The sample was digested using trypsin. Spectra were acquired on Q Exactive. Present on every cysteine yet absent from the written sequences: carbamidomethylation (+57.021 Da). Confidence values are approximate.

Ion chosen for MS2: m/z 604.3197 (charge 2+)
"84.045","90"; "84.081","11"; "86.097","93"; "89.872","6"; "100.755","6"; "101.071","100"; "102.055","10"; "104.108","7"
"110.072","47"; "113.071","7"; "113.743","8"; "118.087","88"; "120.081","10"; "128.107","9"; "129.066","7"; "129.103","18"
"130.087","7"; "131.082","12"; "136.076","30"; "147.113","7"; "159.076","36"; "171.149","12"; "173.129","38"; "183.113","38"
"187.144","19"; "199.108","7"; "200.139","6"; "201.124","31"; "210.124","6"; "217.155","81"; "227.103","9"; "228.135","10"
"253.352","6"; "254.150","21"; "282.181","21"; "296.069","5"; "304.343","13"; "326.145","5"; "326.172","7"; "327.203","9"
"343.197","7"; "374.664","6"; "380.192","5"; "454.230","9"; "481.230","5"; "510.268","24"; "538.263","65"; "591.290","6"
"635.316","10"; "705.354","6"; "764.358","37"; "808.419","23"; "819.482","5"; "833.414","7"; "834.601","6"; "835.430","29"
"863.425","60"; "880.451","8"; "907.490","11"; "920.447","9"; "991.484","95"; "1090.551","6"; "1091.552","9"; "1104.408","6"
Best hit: ASLEHPEVQVV (almost certain)
PTMs: none
Formula: C53H86N14O18
Monoisotopic mass: 1206.6245 Da
Precursor error: +0.3 ppm
Backbone bonds with an ion: 7 of 10
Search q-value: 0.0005
Order not shown by the fragments: A1-S2, L3-H5
Annotation:
* 101.071 = imm Q
* 991.484 = b9
* 86.097 = imm L/I
* 84.045 = imm E-18
* 118.087 = y1
* 217.155 = y2
* 538.263 = b5
* 863.425 = b8
* 110.072 = imm H
* 173.129 = int(SL-28)
* 183.113 = int(SL-18)
* 764.358 = b7
* 159.076 = b2
* 201.124 = int(SL)
* 835.430 = a8
* 510.268 = a5
* 254.150 = b3-18
* 131.082 = a2
* 635.316 = b6
* 102.055 = imm E
* 228.135 = int(VQ)
* 327.203 = y3-18
* 227.103 = int(PE)
* 454.230 = int(PEVQ)
* 326.172 = int(PEV)
* 199.108 = int(PE-28)
* 200.139 = int(VQ-28)
* 1090.551 = b10
* 380.192 = int(LEH)